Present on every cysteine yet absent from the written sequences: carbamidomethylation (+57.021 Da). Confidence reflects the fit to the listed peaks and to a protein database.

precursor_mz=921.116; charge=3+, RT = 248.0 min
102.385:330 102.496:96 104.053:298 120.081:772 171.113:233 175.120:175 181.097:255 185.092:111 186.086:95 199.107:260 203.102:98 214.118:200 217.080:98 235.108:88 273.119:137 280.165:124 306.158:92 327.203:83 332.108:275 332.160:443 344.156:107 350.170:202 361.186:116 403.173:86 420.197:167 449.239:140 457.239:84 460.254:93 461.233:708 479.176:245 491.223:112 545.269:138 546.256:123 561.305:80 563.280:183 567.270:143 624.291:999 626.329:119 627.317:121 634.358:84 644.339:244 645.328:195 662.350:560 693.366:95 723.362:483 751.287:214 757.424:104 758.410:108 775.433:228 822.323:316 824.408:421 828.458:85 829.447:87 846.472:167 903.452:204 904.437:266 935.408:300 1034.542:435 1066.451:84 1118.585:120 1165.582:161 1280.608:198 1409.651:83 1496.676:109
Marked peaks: 175.12 [y1] | 306.16 [y2] | 420.20 [y3] | 567.27 [y4] | 624.29 [y5] | 723.36 [y6] | 824.41 [y7] | 461.23 [y8²⁺] | 1034.54 [y9] | 1165.58 [y10] | 1280.61 [y11] | 1409.65 [y12] | 1496.68 [y13] | 203.10 [b2] | 350.17 [b3] | 449.24 [b4] | 563.28 [b5] | 662.35 [b6] | 775.43 [b7] | 846.47 [b8] | 1118.59 [b11] | 403.17 [y3-NH3] | 903.45 [y8-H2O] | 904.44 [y8-NH3] | 185.09 [b2-H2O] | 332.16 [b3-H2O] | 545.27 [b5-H2O] | 546.26 [b5-NH3] | 644.34 [b6-H2O] | 645.33 [b6-NH3] | 757.42 [b7-H2O] | 758.41 [b7-NH3] | 828.46 [b8-H2O] | 829.45 [b8-NH3] | 634.36 [a6] | 171.11 [int PT-CO] | 181.10 [int PT-H2O] | 186.09 [int GQ] | 199.11 [int PT] | 214.12 [int VN] | 217.08 [int SE] | 235.11 [int FS] | 273.12 [int SGQ] | 327.20 [int NVI] | 332.11 [int SED] | 344.16 [int ASGQ] | 361.19 [int FVN] | 460.25 [int FVNV] | 479.18 [int FSED] | 104.05 [imm M] | 120.08 [imm F]
Top candidate: TTFVNVIASGQFSEDMIPTVGFNMR (very strong, 99%)
Modifications: none
Formula: C122H189N31O38S2
Share of listed intensity explained: 85%
Bonds covered: 21 of 24
Protein: ADP-ribosylation factor-like protein 8B (ARL8B, Q9NVJ2)
Position in protein: 34-58
Neutral mass: 2760.326 Da
Order not shown by the fragments: S9-Q11

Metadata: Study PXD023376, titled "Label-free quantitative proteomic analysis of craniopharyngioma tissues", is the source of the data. The sample is from Homo sapiens. Experimental condition: material: tumor tissue; clinical group: papillary craniopharyngioma. The peptides come from proteins digested with trypsin. The spectra come from Q Exactive Plus, and fragmentation was by HCD.